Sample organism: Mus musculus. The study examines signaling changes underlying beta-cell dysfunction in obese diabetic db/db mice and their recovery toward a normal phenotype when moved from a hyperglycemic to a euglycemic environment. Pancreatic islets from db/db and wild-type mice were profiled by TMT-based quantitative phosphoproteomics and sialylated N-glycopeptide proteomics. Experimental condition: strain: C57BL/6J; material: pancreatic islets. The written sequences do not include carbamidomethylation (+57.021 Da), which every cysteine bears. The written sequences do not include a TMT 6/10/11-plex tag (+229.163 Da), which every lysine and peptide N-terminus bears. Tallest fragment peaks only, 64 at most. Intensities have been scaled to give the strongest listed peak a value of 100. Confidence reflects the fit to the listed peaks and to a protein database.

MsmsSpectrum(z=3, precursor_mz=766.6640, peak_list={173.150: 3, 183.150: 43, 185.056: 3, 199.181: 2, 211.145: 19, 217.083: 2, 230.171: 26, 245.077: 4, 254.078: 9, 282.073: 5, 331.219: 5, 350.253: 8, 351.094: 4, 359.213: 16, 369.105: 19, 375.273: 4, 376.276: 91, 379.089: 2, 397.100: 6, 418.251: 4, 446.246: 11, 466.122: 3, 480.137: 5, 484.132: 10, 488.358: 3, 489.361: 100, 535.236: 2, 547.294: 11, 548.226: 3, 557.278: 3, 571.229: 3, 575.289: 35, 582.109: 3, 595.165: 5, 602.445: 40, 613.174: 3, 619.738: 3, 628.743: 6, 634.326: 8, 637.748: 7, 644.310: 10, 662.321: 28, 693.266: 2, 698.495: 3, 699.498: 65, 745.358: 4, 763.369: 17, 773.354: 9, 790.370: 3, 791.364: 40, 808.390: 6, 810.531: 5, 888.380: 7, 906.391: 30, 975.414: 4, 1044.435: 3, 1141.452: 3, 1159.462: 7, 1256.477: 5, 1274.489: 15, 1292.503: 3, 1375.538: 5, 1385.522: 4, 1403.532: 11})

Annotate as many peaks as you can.
- 183.15: int PL-28
- 211.15: int PL
- 217.08: int SE
- 230.17: whole tag
- 245.08: int ED
- 331.22: a(1)
- 350.25: y(4)^2
- 359.21: b(1)
- 376.28: y(1)
- 418.25: a(2)
- 446.25: b(2)
- 489.36: y(2)
- 547.29: a(3)
- 557.28: b(3)-18
- 575.29: b(3)
- 602.45: y(3)
- 634.33: a(4)
- 644.31: b(4)-18
- 662.32: b(4)
- 699.50: y(4)
- 763.37: a(5)
- 773.35: b(5)-18
- 791.36: b(5)
- 810.53: y(5)-18
- 888.38: b(6)-18
- 906.39: b(6)
- 975.41: b(7)-98

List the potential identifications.
ESESEDS(ph)S(ph)DDEPLIK
Probability correct: 99%

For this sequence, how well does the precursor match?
+2.6 ppm, based on a calculated m/z of 766.6620.

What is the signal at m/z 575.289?
That peak, m/z 575.289, is b(3): the first 3 residues (ESE), charge 1+.

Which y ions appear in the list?
y1, y2, y3 and y4.

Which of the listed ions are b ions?
b1, b2, b3, b4, b5 and b6.